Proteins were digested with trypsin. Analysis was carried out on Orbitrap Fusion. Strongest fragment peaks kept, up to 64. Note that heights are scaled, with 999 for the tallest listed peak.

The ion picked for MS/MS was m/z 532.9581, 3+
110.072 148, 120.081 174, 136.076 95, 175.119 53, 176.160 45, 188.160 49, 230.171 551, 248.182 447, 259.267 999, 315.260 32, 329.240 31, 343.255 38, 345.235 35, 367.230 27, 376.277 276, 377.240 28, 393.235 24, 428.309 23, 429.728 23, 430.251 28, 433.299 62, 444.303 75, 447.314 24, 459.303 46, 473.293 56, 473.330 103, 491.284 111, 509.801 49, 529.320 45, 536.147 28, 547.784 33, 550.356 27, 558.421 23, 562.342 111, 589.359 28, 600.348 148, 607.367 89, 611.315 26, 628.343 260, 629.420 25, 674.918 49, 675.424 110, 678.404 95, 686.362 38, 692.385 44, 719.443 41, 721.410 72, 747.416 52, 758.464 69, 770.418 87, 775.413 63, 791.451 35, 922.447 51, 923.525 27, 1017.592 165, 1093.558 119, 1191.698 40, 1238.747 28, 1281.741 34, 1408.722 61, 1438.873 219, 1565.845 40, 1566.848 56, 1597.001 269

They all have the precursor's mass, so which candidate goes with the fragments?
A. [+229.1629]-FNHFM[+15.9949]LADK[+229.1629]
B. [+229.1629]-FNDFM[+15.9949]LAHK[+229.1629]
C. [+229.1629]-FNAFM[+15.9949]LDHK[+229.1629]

A, sequence [+229.1629]-FNHFM[+15.9949]LADK[+229.1629]. Count of matched b and y ions: 8 for A, 3 for B and 3 for C.

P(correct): 99%
Peak annotations:
* 110.072 = Imm-H
* 120.081 = Imm-F
* 230.171 = tag ion
* 376.277 = y1
* 377.240 = b1
* 473.293 = y2-H2O
* 491.284 = b2
* 562.342 = y3
* 600.348 = a3
* 611.315 = b3-NH3
* 628.343 = b3
* 675.424 = y4
* 747.416 = a4
* 758.464 = y5-CH4SO
* 775.413 = b4
* 922.447 = b5